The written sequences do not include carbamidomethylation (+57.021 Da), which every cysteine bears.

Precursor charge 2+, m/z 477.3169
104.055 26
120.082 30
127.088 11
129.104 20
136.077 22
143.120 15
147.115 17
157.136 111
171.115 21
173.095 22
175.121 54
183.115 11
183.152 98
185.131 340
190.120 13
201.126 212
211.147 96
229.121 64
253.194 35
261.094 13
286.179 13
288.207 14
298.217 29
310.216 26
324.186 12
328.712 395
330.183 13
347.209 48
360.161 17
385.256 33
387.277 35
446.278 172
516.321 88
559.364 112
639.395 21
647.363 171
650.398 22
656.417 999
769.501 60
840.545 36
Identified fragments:
ion	m/z
y1+	175.121
y3+	347.209
y4+	446.278
y5+	559.364
y6+	656.417
y6++	328.712
y7+	769.501
y7++	385.256
y8+	840.545
b2+	185.131
b3+	298.217
y3-NH3+	330.183
y6-NH3+	639.395
a2+	157.136
TA internal	173.095
VT-H2O internal	183.115
IP-CO internal	183.152
VT internal	201.126
IP internal	211.147
PLV internal	310.216
Likeliest peptide: LAIPLVTAR 0.99
Mods: none | Molecular formula: C44H80N12O11 | Monoisotopic mass: 952.6070 Da | Precursor mass error: +12.9 ppm | Matched intensity: 81% | Source protein: P-type Cu(+) transporter (RAK27_17005, A0AAW9JU17) | Location: 335-343 | Protein's organism: Carnobacterium maltaromaticum | Neutral mass: 952.619 Da

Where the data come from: Sample details: material: bacterial cells; medium: meat simulation medium; time: exponential growth phase. Proteolytic enzyme: trypsin. Acquired on Q Exactive HF-X with HCD.